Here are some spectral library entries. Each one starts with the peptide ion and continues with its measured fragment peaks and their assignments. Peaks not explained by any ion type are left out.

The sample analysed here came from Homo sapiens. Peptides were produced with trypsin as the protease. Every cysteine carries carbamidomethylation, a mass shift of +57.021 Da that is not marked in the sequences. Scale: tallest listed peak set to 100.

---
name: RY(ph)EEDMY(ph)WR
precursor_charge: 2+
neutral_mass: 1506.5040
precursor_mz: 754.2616
mz_array: [361.197,529.177,587.194,604.232,658.227,705.266,705.767,735.268,745.252,745.746,773.254,904.287,979.335,1147.326,1334.400]
intensity_array: [6.9,13.4,12.3,13.0,36.8,46.9,63.9,71.4,60.1,81.1,100.0,7.5,7.3,20.1,8.3]
annotation: ["y2","b3","y3-NH3","y3","b4","prec-H3PO4^2","prec-H3PO4^2+i","y4","prec-H2O^2","prec-NH3^2","b5","b6","y6","b7","y8-NH3"]
Confidence in the match: very strong, 99%